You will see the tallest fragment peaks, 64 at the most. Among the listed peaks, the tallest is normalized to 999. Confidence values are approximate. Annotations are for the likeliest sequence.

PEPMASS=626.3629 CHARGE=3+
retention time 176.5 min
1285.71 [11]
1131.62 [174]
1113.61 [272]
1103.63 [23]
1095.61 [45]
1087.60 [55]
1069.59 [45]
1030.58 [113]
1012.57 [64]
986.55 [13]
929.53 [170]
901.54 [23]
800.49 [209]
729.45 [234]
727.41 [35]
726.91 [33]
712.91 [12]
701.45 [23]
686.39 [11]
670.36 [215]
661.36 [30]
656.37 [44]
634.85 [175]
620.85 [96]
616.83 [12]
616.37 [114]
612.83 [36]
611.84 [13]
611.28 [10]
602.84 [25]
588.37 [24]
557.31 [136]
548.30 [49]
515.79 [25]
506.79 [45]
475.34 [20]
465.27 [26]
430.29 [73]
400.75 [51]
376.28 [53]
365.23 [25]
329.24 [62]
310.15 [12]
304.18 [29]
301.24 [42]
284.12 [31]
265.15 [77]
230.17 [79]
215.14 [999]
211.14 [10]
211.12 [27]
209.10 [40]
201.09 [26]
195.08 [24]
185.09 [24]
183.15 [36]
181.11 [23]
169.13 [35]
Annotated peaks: {"215.14": "y2", "329.24": "b1", "430.29": "b2", "616.37": "b3", "729.45": "b4", "800.49": "b5", "929.53": "b6", "1030.58": "b7", "1131.62": "b8", "634.85": "b9++", "670.36": "b10++", "726.91": "b11++", "1012.57": "b7-H2O", "1113.61": "b8-H2O", "661.36": "b10-H2O++", "301.24": "a1", "588.37": "a3", "701.45": "a4", "901.54": "a6", "1103.63": "a8", "181.11": "internal HA-CO", "183.15": "internal LP-CO", "201.09": "internal AE", "209.10": "internal HA", "211.14": "internal LP", "310.15": "internal THA", "230.17": "tag ion", "727.41": "b11++ isotope"}
Match: [TMT6plex]-VTWLAETTHALPIPV (0.99)
Modifications: a TMT 6/10/11-plex tag on the N-terminus
Monoisotopic mass: 1876.0661 Da
Error: +0.4 ppm
Backbone bonds with an ion: 12 of 14
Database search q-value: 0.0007
Protein: Bifunctional glutamate/proline--tRNA ligase (EPRS1, P07814)
Neutral mass: 1876.067 Da
Cleavage: one end was not made by the enzyme
Order not shown by the fragments: P12-I13, P14-V15

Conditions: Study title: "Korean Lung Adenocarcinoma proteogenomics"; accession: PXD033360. The sample originates from Homo sapiens. Recorded for this sample: material: lung tissue; clinical group: never-smoker lung adenocarcinoma without EGFR or ALK alteration; extract: tryptic peptides, high-pH reversed-phase fraction, global proteome; fraction: 19. Proteins were cut into peptides with trypsin. These are HCD spectra acquired on Q Exactive.